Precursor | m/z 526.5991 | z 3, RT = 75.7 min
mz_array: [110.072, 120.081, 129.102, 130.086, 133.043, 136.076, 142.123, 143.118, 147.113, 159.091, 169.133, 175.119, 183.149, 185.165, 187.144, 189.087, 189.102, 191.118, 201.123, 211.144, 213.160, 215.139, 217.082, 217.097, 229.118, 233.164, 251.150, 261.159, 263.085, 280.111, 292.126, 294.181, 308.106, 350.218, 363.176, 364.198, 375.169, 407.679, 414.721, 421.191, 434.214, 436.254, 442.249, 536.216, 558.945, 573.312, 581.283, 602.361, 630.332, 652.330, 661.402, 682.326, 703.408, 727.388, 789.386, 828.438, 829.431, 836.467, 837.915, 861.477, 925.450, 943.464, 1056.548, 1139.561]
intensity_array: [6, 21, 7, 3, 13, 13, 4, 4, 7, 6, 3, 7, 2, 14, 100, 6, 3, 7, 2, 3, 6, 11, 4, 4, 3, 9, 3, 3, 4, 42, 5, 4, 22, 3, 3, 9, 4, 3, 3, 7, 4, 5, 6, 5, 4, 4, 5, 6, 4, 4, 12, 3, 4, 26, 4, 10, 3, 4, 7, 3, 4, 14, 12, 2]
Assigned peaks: 147.11 [y1], 294.18 [y2], 436.25 [y4], 573.31 [y5], 630.33 [y6], 727.39 [y7], 364.20 [y7²⁺], 828.44 [y8], 414.72 [y8²⁺], 943.46 [y9], 1056.55 [y10], 682.33 [y12²⁺], 215.14 [b2], 375.17 [b3], 129.10 [y1-H2O], 130.09 [y1-NH3], 925.45 [y9-H2O], 187.14 [a2], 189.09 [internal DT-CO], 201.12 [internal LD-CO], 217.08 [internal DT], 229.12 [internal LD], 233.16 [internal FL-CO], 261.16 [internal FL], 280.11 [internal C(+57.02)F-CO], 308.11 [internal C(+57.02)F], 363.18 [internal PGHA], 421.19 [internal IC(+57.02)F], 434.21 [internal PGHAA], 536.22 [internal C(+57.02)FLD], 581.28 [internal PGHAAF], 110.07 [Imm-H], 120.08 [Imm-F], 133.04 [Imm-C(cam)]
Best match: TIC(+57.02)FLDTPGHAAFK, 99%
Modifications: carbamidomethylation on C3 | Bonds covered: 11 of 13 | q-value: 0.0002 | Taxon: Phaffia rhodozyma | Precursor neutral mass: 1576.775 Da | Residues whose order the peaks leave open: T1-I2
Further peaks fit a co-eluting peptide: VIAFPPGHFYDSATGEIKR, 4+, precursor 527.03. Ions: 175.12 [y1], 213.16 [b2], 602.36 [y5], 703.41 [y6], 861.48 [y8], 1139.56 [y10]

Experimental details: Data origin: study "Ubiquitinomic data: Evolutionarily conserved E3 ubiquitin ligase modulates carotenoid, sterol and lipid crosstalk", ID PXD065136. Source species: Phaffia rhodozyma. Conditions of this sample: strain: CBS 6938; genotype: wild type; material: cells; time: 12 h culture; extract: K-ε-GG ubiquitin remnant peptide enrichment. Digestion was done with trypsin. The spectra come from Q Exactive HF-X, and fragmentation was by HCD.